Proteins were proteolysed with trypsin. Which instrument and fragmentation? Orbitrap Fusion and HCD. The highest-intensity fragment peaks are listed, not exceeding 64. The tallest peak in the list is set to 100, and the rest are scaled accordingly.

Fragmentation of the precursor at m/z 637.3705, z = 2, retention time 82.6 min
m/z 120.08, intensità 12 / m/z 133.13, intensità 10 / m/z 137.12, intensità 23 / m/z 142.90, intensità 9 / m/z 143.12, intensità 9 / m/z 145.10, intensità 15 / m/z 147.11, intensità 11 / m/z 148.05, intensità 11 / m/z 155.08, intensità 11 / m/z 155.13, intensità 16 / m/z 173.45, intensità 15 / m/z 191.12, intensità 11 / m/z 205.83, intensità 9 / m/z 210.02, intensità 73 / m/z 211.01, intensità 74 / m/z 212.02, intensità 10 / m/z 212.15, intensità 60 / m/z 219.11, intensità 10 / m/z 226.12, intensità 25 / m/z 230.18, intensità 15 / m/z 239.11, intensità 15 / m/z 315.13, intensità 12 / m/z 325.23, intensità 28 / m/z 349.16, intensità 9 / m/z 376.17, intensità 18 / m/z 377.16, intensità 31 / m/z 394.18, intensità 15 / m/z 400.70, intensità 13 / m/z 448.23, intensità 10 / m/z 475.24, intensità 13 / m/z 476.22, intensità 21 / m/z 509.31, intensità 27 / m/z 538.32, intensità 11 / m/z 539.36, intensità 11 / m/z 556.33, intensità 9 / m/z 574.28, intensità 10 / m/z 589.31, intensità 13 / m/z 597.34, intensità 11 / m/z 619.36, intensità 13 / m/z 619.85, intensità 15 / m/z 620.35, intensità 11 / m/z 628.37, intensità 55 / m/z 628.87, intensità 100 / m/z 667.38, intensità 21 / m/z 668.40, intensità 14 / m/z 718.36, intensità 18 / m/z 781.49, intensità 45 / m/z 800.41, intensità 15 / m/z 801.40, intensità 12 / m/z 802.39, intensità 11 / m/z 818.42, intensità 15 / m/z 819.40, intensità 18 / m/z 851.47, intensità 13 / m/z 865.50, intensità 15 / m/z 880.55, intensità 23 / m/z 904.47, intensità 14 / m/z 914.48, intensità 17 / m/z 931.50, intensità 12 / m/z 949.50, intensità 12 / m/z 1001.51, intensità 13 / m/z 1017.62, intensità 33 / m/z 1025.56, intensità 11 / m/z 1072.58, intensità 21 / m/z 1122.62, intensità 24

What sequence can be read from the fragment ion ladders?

With a charge of 2+, the precursor at m/z 637.3705 amounts to 1272.726 Da as a neutral molecule.

Stepping through the y ions from the C-terminus, beginning from water plus a proton (19.018):
y1 155.13: +136.11 = K(+8.01)
y2 212.15: +57.02 = G
y3 325.23: +113.08 = L/I
y5 539.36: +214.13 = a gap (could be L/I + T, in either order)
y6 668.40: +129.04 = E
y7 781.49: +113.09 = L/I
y8 880.55: +99.06 = V
y9 1017.62: +137.07 = H
Remainder from the last y ion to MH+: 256.11 = a gap consistent with Q + Q

b ladder, read from the N-terminal end, beginning with a proton (1.007):
b 394.18: +393.17 = residues left unassigned
b 949.50: +555.32 = residues left unassigned
Between the last b ion and the whole peptide (MH+ - H2O): 306.22 = residues left unassigned

The steps fix (256.11 Da)HVLE(214.13 Da)LGK[+8.0142], where a mass stands for residues that they leave open. Mass does not tell L from I, so L stands for either.

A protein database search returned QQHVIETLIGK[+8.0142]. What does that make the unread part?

256.11 = QQ (calculated 256.117)
214.13 = TL (calculated 214.132)
Peptide mass: 1272.728 Da (calculated).

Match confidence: very strong
Peak identities: [(137.12, "y1-H2O"), (155.13, "y1"), (212.15, "y2"), (239.11, "b2-H2O"), (325.23, "y3"), (376.17, "b3-H2O"), (377.16, "b3-NH3"), (394.18, "b3"), (475.24, "b4-H2O"), (476.22, "b4-NH3"), (509.31, "y9^2"), (539.36, "y5"), (589.31, "b5-NH3"), (628.37, "parent-H2O^2"), (628.87, "parent-NH3^2"), (668.40, "y6"), (718.36, "b6-NH3"), (781.49, "y7"), (818.42, "b7-H2O"), (819.40, "b7-NH3"), (880.55, "y8"), (931.50, "b8-H2O"), (949.50, "b8"), (1017.62, "y9")]